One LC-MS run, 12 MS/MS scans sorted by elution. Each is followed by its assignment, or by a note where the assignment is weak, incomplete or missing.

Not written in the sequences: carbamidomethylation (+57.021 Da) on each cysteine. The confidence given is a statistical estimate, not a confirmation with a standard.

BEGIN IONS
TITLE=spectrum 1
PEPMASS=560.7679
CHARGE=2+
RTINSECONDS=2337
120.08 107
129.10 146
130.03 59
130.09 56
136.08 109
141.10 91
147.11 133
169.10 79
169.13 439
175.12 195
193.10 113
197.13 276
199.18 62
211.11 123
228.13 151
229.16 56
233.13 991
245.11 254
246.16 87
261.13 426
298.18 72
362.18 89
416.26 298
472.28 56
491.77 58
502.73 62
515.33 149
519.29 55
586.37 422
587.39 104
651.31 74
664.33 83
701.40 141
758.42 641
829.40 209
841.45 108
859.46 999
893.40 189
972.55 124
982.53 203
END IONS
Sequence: VQNQDEM[+15.9949]IK [low, 60%]
Peaks accounted for: 147.11: y1; 651.31: y5; 893.40: y7; 228.13: b2; 129.10: y1-18; 130.09: y1-17; 472.28: y4-64; 829.40: y7-64; 502.73: y8-17^2; 211.11: b2-17

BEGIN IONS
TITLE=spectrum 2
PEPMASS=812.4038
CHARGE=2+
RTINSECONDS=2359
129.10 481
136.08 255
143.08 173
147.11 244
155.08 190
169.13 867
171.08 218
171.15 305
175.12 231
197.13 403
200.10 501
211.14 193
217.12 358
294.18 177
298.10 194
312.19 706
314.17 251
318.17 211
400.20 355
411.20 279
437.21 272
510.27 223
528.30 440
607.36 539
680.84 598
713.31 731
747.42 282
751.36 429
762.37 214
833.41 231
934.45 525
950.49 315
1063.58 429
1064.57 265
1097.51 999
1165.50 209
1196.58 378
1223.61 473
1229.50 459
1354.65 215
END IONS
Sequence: YVHCLNSTLTATSR isolated at M+1 [high, 90%]
Mods: only the fixed ones
Order taken from the database: Y1-V2, N6-S13
Peaks accounted for: 175.12: y1; 950.49: y9; 1063.58: y10; 1223.61: y11; 680.84: y12^2; 400.20: b3; 136.08: Y immonium

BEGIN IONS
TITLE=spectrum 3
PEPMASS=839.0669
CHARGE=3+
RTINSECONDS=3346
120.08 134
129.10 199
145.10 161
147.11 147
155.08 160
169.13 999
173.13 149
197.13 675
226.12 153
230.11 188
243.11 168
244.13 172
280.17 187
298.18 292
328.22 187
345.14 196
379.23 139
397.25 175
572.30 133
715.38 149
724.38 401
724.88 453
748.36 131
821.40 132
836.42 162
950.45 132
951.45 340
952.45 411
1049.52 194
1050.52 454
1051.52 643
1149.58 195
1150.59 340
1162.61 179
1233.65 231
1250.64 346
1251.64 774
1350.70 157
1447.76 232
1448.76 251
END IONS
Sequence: ATAGDTHLGGQDFDTNLLDHCKK isolated at M+1 [low, 60%]
Peaks accounted for: 147.11: y1; 572.30: y4; 244.13: b3; 129.10: y1-18; 155.08: b2-18; 226.12: b3-18; 145.10: a2; 120.08: F immonium

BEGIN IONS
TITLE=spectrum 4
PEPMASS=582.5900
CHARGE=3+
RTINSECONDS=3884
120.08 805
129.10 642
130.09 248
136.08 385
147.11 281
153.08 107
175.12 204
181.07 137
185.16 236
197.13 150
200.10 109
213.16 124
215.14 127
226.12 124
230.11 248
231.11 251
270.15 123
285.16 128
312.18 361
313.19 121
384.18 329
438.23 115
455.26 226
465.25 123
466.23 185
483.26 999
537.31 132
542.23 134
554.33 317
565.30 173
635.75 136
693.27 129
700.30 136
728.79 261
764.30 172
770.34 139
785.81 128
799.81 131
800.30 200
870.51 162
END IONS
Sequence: [+43.0058]-HGYIGEFEEVDDHR [very low, 35%]
Peaks accounted for: 175.12: y1; 312.18: y2; 542.23: y4; 770.34: y6; 181.07: b1; 700.30: b6; 153.08: a1; 120.08: F immonium; 136.08: Y immonium

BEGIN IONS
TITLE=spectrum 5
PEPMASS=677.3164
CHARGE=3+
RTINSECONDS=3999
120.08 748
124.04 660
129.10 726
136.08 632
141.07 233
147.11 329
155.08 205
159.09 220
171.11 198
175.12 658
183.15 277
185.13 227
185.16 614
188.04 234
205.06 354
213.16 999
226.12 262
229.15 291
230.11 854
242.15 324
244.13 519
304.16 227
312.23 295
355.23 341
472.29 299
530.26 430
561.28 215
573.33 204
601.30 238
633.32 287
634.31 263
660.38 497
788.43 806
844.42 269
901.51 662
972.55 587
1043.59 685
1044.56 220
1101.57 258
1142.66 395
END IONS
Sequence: GM[+15.9949]ANFLDYGSIDKAPEER isolated at M+1 [high, 85%]
Mods: oxidation on M2
Order taken from the database: G1-M2, A3-Y8, G9-I11, D12-K13, P15-E16
Peaks accounted for: 175.12: y1; 304.16: y2; 530.26: y4; 601.30: y5; 844.42: y7; 1101.57: y10; 205.06: b2; 141.07: b2-64; 120.08: F immonium; 136.08: Y immonium

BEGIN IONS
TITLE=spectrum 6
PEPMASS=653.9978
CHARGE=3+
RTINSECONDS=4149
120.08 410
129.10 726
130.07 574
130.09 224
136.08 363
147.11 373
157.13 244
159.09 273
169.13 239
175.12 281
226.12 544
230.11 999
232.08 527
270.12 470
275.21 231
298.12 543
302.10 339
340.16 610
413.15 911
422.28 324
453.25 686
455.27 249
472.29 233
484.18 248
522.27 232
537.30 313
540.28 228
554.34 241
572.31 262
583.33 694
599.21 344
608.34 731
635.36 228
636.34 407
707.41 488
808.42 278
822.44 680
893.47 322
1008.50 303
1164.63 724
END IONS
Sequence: ACIGAWHPAHVQWTVAR [low, 55%]
Peaks accounted for: 175.12: y1; 1164.63: y10; 808.42: y14^2; 232.08: b2; 159.09: W immonium

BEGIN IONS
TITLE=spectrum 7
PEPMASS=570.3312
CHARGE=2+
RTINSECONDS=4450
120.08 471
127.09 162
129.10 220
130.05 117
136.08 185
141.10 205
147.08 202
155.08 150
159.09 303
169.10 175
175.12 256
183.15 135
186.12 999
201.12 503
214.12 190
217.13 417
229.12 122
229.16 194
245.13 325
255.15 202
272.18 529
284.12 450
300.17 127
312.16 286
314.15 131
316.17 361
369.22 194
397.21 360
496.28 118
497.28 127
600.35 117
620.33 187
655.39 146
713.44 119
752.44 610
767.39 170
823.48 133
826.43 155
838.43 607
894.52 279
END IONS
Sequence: [+43.0058]-GVNLLVATPGR [low, 40%]
Peaks accounted for: 175.12: y1; 600.35: y6; 713.44: y7; 314.15: b3

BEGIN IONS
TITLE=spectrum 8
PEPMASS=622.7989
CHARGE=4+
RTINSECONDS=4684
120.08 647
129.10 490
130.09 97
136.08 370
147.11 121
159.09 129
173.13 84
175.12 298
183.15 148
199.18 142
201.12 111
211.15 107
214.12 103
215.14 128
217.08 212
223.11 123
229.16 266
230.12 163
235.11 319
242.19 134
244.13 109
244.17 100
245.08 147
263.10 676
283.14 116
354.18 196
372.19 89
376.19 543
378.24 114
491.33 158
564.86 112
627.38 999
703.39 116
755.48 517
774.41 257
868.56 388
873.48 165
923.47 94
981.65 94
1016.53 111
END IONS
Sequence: DEFSYQEM[+15.9949]ITHLALNSHPNPK isolated at M+1 [low, 60%]
Peaks accounted for: 147.11: y1; 244.17: y2; 923.47: y16^2; 245.08: b2; 129.10: y1-18; 130.09: y1-17; 217.08: a2; 120.08: F immonium; 136.08: Y immonium

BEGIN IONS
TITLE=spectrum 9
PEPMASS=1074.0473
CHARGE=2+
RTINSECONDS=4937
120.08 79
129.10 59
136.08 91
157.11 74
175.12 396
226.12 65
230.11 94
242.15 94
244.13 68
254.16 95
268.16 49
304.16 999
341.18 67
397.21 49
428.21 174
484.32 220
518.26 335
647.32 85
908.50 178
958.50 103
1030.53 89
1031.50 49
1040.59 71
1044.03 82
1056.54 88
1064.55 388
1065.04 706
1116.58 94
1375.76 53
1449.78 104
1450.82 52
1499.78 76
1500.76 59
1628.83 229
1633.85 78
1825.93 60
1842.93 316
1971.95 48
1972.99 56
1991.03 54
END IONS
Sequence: RPYTEGLGLENIGLDVDER isolated at M+1 [high, 85%]
Mods: none
Order taken from the database: R1-P2, Y3-E5, G6-E10, N11-D15, V16-D17
Peaks accounted for: 175.12: y1; 304.16: y2; 518.26: y4; 1030.53: y9; 1499.78: y14; 254.16: b2; 647.32: b5; 1116.58: b10; 1628.83: b15; 1842.93: b17; 1971.95: b18; 157.11: y1-18; 1972.99: y18-17; 1825.93: b17-17; 1064.55: prec-18^2; 1065.04: prec-17^2; 136.08: Y immonium

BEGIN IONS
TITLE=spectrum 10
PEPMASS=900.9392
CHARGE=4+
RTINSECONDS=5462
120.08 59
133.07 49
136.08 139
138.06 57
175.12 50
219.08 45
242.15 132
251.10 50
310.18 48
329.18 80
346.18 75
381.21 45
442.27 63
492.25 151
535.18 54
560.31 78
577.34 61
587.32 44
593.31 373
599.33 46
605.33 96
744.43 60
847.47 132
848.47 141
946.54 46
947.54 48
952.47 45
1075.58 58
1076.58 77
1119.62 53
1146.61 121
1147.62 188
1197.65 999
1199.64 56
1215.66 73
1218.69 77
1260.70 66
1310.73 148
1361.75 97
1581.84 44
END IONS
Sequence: unknown

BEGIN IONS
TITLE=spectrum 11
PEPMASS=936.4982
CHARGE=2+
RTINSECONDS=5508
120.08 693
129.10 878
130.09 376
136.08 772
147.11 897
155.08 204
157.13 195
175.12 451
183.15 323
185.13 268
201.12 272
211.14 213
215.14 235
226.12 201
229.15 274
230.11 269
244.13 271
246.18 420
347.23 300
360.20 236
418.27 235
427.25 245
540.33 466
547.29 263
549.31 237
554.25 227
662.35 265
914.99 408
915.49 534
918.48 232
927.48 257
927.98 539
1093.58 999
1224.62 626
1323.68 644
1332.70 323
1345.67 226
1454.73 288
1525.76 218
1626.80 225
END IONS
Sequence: [+43.0058]-LNRLPAGGVGDMVMATVK [moderate, 70%]
Peaks accounted for: 147.11: y1; 246.18: y2; 347.23: y3; 418.27: y4; 549.31: y5; 427.25: b3; 540.33: b4; 1093.58: b11; 547.29: b11^2; 1224.62: b12; 1323.68: b13; 662.35: b13^2; 1454.73: b14; 1525.76: b15; 1626.80: b16; 130.09: y1-17; 229.15: y2-17; 129.10: a1; 927.48: prec-18^2; 927.98: prec-17^2; 183.15: internal-LP-28; 201.12: internal-TV; 211.14: internal-LP; 226.12: internal-PAG

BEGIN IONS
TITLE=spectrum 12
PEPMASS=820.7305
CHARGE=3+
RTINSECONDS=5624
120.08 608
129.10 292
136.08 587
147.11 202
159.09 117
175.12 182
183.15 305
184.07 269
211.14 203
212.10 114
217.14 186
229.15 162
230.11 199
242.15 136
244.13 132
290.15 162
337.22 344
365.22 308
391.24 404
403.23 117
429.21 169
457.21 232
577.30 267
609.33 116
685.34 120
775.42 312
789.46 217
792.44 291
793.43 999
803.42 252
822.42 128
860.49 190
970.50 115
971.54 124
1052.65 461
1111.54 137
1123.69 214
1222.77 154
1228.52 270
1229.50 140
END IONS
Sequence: [+43.0058]-GFDSSKGEYVDMIQAGILDPFK [low, 40%]
Peaks accounted for: 147.11: y1; 391.24: y3; 789.46: y7; 860.49: y8; 1228.52: b11; 129.10: y1-18; 971.54: y9-17; 242.15: internal-AGI; 120.08: F immonium; 136.08: Y immonium

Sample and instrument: The material is from Sporothrix sp. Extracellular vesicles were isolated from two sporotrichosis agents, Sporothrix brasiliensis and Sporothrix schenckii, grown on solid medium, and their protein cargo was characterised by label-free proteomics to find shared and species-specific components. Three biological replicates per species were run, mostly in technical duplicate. enzyme=trypsin. MS instrument: Orbitrap Exploris 480 | fragmentation: HCD.